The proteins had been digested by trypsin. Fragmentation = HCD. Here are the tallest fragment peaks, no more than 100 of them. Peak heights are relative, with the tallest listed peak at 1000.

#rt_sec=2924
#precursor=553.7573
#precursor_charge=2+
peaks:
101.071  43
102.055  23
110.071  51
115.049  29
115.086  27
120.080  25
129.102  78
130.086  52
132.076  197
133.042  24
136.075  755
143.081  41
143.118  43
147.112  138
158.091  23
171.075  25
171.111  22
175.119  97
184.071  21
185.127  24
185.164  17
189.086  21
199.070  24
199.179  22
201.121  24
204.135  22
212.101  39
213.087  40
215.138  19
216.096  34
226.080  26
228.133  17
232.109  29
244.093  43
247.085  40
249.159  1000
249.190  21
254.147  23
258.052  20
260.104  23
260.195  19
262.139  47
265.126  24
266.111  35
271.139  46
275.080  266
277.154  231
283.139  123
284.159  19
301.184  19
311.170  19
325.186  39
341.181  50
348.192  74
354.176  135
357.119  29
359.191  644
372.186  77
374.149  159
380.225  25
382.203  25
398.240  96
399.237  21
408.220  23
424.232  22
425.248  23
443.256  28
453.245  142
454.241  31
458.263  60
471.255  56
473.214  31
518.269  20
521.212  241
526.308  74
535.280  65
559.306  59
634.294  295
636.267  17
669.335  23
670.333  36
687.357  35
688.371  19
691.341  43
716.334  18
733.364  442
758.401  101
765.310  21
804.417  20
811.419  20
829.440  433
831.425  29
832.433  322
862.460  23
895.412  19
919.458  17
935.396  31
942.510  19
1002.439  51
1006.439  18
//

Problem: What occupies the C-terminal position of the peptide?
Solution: Residue: arginine (R).

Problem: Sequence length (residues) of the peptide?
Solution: Number of residues: 9.

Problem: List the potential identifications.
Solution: NC(cam)VVLGC(cam)ER, probability 99%

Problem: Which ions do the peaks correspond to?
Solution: 175.119 -> y1, 521.212 -> y4, 634.294 -> y5, 733.364 -> y6, 832.433 -> y7, 275.080 -> b2, 374.149 -> b3, 473.214 -> b4, 158.091 -> y1-NH3, 716.334 -> y6-NH3, 258.052 -> b2-NH3, 357.119 -> b3-NH3, 247.085 -> a2, 102.055 -> immonium E, 133.042 -> immonium C(cam)
Further peaks fit a co-eluting peptide: YIAAQTVPDK (2+), giving 147.112 -> y1, 262.139 -> y2, 277.154 -> b2, 348.192 -> b3, 359.191 -> y3, 458.263 -> y4, 559.306 -> y5, 758.401 -> y7, 829.440 -> y8